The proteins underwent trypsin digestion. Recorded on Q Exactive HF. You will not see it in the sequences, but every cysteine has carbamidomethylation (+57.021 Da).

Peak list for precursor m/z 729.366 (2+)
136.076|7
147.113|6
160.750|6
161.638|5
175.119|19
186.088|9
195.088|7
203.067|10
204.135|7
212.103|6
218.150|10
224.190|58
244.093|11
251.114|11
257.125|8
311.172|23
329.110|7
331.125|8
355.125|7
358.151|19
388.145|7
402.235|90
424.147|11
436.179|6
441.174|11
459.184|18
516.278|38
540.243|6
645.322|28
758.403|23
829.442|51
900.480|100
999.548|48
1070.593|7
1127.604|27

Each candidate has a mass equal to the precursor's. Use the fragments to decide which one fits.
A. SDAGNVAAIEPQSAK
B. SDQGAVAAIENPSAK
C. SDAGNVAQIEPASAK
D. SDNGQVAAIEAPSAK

Option B: SDQGAVAAIENPSAK. Matching the b and y ions to the spectrum gives 5 for A, 15 for B, 5 for C and 4 for D.

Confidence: confident
Fragment ions:
900.480	y9
402.235	y4
829.442	y8
999.548	y10
516.278	y5
645.322	y6
1127.604	y12
758.403	y7
459.184	b5
244.093	int DQ
441.174	b5-18
218.150	y2
203.067	b2
186.088	int QG
257.125	int QGA
331.125	b3
1070.593	y11
388.145	b4
212.103	int NP
540.243	b6-18
147.113	y1